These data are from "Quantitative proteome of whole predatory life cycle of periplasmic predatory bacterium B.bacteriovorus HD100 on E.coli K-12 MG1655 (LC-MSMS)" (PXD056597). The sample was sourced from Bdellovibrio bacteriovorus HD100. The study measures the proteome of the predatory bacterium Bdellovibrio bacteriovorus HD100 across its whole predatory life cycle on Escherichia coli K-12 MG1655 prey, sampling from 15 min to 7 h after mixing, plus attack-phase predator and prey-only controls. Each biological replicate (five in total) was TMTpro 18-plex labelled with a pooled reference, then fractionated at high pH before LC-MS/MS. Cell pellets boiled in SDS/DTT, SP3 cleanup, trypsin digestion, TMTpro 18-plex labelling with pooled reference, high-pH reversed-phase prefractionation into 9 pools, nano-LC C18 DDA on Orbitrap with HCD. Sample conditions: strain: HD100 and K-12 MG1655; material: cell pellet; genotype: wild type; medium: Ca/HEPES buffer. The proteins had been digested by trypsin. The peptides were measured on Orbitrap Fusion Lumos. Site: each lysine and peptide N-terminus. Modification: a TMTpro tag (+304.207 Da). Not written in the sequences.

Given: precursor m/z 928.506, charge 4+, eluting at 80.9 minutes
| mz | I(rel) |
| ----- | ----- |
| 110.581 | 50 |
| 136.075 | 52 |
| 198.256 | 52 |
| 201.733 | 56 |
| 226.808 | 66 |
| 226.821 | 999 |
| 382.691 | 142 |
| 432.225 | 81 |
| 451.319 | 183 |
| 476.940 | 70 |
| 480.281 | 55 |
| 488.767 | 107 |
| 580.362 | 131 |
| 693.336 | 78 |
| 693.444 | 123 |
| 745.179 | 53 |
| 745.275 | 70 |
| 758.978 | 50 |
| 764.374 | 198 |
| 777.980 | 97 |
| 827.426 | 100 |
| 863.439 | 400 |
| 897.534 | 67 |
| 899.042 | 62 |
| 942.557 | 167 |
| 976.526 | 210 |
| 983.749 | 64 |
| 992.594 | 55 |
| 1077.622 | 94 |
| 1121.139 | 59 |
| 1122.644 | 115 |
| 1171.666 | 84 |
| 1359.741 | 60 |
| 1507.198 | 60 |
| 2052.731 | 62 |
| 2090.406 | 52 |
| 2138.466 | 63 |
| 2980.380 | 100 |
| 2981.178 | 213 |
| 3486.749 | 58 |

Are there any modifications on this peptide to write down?
No reportable modification.

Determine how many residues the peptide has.
Residue count: 27.

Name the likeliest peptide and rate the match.
- DGSEAVLYETTSGNVSEIKGPAGFIEK 0.99

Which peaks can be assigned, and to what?
451.32 (y1+) | 580.36 (y2+) | 693.44 (y3+) | 897.53 (y5+) | 1122.64 (y8+) | 777.98 (y9++) | 899.04 (y11++) | 942.56 (y12++) | 1077.62 (y15++) | 1121.14 (y16++) | 1171.67 (y17++) | 693.34 (b4+) | 764.37 (b5+) | 863.44 (b6+) | 976.53 (b7+) | 136.08 (Y immonium)

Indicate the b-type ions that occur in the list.
b4, b5, b6 and b7.

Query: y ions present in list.
y1, y2, y3, y5, y8, y9, y11, y12, y15, y16 and y17.